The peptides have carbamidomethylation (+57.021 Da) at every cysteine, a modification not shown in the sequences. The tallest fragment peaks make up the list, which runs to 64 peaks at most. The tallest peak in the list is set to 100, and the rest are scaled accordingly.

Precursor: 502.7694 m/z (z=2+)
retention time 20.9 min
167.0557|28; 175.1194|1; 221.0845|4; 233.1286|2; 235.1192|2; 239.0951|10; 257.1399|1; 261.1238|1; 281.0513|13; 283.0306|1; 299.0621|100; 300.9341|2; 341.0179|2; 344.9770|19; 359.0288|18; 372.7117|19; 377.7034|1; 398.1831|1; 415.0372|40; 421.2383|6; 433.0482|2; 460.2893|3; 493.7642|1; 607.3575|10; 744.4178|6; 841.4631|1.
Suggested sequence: YPHFK(hib)AR
Match probability: 0.85
Formula: C48H69N13O11
Calculated mass: 1003.5239 Da
Bond coverage: 5 of 6
Neutral mass: 1003.524 Da
Stretches of unproven order: K5-A6
Fragment ions:
167.0557|28 <unassigned>; 175.1194|1 <y_1>; 221.0845|4 <unassigned>; 233.1286|2 <a_2>; 235.1192|2 <unassigned>; 239.0951|10 <unassigned>; 257.1399|1 <unassigned>; 261.1238|1 <b_2>; 281.0513|13 <unassigned>; 283.0306|1 <unassigned>; 299.0621|100 <unassigned>; 300.9341|2 <unassigned>; 341.0179|2 <unassigned>; 344.9770|19 <unassigned>; 359.0288|18 <unassigned>; 372.7117|19 <y_5^2>; 377.7034|1 <unassigned>; 398.1831|1 <b_3>; 415.0372|40 <unassigned>; 421.2383|6 <y_6^2>; 433.0482|2 <unassigned>; 460.2893|3 <y_3>; 493.7642|1 <parent-18^2>; 607.3575|10 <y_4>; 744.4178|6 <y_5>; 841.4631|1 <y_6>.

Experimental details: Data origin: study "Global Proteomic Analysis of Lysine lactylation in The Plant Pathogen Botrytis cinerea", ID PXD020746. Mycelia grown in YEPD, lysed in urea buffer, TCA/acetone precipitated, trypsin digested, high-pH reverse-phase fractionated, anti-lactyllysine immunoaffinity enriched; nanoLC C18 reversed-phase, Q Exactive Orbitrap data-dependent MS/MS. Recorded for this sample: organism: Botrytis cinerea; strain: B05.10; material: mycelium; genotype: wild type; medium: YEPD; extract: anti-lactyllysine enriched tryptic peptides. Digest: trypsin. Tandem mass spectra were obtained on Q Exactive HF by means of HCD fragmentation.